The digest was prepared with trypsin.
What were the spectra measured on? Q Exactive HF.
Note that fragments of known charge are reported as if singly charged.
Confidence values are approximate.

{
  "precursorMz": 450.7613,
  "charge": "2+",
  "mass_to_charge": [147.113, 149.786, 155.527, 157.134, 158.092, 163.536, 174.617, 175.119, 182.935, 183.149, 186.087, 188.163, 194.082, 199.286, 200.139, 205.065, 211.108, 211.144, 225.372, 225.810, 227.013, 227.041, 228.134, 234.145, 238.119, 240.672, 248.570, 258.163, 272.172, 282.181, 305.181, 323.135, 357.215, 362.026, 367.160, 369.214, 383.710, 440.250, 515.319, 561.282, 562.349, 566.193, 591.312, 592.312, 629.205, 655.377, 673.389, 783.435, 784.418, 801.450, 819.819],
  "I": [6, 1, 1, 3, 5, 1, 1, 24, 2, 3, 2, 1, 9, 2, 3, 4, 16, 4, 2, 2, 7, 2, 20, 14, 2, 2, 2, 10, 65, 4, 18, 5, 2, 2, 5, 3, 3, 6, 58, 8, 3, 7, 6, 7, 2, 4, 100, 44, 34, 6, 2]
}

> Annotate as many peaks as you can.
- y1, 147.113
- y2, 234.145
- y3, 305.181
- y5, 515.319
- y5(2+), 258.163
- y7, 673.389
- y8, 801.450
- b2, 228.134
- y7-H2O, 655.377
- y8-H2O, 783.435
- y8-NH3, 784.418
- b2-NH3, 211.108
- a2, 200.139
- internal QG-CO, 158.092
- internal PL-CO, 183.149
- internal QG, 186.087
- internal PL, 211.144
- internal PLA, 282.181
- internal GTPL, 369.214

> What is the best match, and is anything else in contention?
VQGTPLASK [0.99]